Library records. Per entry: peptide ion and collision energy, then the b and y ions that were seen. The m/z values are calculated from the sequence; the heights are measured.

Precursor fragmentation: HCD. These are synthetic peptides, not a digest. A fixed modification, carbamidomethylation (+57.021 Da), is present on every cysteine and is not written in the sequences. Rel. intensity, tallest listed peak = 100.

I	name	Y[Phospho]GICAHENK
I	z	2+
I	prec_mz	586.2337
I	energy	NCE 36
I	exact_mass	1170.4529
1025.355 ... 6 [b_8]
928.431 ... 17 [y_8]
911.312 ... 7 [b_7]
871.409 ... 10 [y_7]
782.269 ... 15 [b_6]
758.325 ... 100 [y_6]
598.294 ... 47 [y_5]
574.173 ... 2 [b_4]
527.257 ... 53 [y_4]
464.719 ... 15 [y_8 2+]
436.208 ... 13 [y_7 2+]
414.142 ... 18 [b_3]
390.198 ... 24 [y_3]
379.666 ... 26 [y_6 2+]
301.058 ... 32 [b_2]
264.132 ... 2 [y_4 2+]
261.156 ... 44 [y_2]
147.113 ... 28 [y_1]

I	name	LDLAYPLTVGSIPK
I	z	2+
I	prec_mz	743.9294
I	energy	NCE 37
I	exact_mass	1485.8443
1373.767 ... 1 [y_13]
1258.741 ... 1 [y_12]
1145.656 ... 5 [y_11]
1074.619 ... 15 [y_10]
911.556 ... 76 [y_9]
814.503 ... 10 [y_8]
786.440 ... 2 [b_7]
701.419 ... 22 [y_7]
673.356 ... 1 [b_6]
600.372 ... 15 [y_6]
576.303 ... 2 [b_5]
537.813 ... 3 [y_10 2+]
501.303 ... 25 [y_5]
456.282 ... 9 [y_9 2+]
444.282 ... 7 [y_4]
413.239 ... 26 [b_4]
357.250 ... 8 [y_3]
342.202 ... 95 [b_3]
244.166 ... 77 [y_2]
229.118 ... 100 [b_2]
147.113 ... 9 [y_1]

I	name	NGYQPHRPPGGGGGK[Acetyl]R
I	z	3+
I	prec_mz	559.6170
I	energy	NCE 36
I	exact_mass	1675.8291
824.437 ... 21 [y_9]
781.900 ... 4 [y_15 2+]
753.390 ... 5 [y_14 2+]
727.385 ... 3 [y_8]
671.858 ... 12 [y_13 2+]
630.332 ... 1 [y_7]
607.829 ... 100 [y_12 2+]
559.302 ... 15 [y_11 2+]
490.773 ... 12 [y_10 2+]
412.722 ... 5 [y_9 2+]
364.196 ... 2 [y_8 2+]
335.135 ... 15 [b_3]
175.119 ... 3 [y_1]
172.072 ... 11 [b_2]

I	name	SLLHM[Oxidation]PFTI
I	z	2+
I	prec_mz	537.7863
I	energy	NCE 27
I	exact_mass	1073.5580
943.471 ... 52 [b_8]
874.449 ... 15 [y_7]
842.423 ... 79 [b_7]
695.354 ... 6 [b_6]
624.306 ... 6 [y_5]
598.302 ... 72 [b_5]
477.271 ... 6 [y_4]
472.239 ... 67 [b_8 2+]
451.266 ... 16 [b_4]
421.715 ... 17 [b_7 2+]
348.181 ... 4 [b_6 2+]
233.150 ... 78 [y_2]
201.123 ... 35 [b_2]
132.102 ... 100 [y_1]

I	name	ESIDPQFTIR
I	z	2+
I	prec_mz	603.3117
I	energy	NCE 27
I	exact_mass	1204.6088
1076.573 ... 1 [y_9]
989.541 ... 9 [y_8]
876.457 ... 34 [y_7]
761.430 ... 100 [y_6]
664.378 ... 7 [y_5]
536.319 ... 14 [y_4]
495.274 ... 1 [y_8 2+]
445.193 ... 5 [b_4]
438.732 ... 8 [y_7 2+]
389.251 ... 10 [y_3]
381.219 ... 46 [y_6 2+]
330.166 ... 1 [b_3]
288.203 ... 3 [y_2]
217.082 ... 10 [b_2]
175.119 ... 8 [y_1]

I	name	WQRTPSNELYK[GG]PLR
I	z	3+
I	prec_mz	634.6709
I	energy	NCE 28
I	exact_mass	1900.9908
1275.612 ... 6 [b_10]
1112.548 ... 15 [b_9]
1032.584 ... 5 [y_7]
999.464 ... 34 [b_8]
903.541 ... 30 [y_6]
870.422 ... 10 [b_7]
858.463 ... 22 [y_13 2+]
794.434 ... 20 [y_12 2+]
790.457 ... 100 [y_5]
759.378 ... 13 [b_11 2+]
756.379 ... 7 [b_6]
627.394 ... 47 [y_4]
572.294 ... 7 [b_4]
556.778 ... 13 [b_9 2+]
500.236 ... 41 [b_8 2+]
471.246 ... 4 [b_3]
452.274 ... 7 [y_6 2+]
435.714 ... 5 [b_7 2+]
395.732 ... 24 [y_5 2+]
385.256 ... 63 [y_3]
315.145 ... 3 [b_2]
314.200 ... 7 [y_4 2+]
175.119 ... 9 [y_1]

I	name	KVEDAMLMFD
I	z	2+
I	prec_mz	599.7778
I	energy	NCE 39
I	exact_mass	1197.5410
918.442 ... 15 [b_8]
787.402 ... 56 [b_7]
674.318 ... 52 [b_6]
543.277 ... 16 [b_5]
472.240 ... 12 [b_4]
412.154 ... 1 [y_3]
357.213 ... 10 [b_3]
281.113 ... 100 [y_2]
228.171 ... 4 [b_2]
134.045 ... 13 [y_1]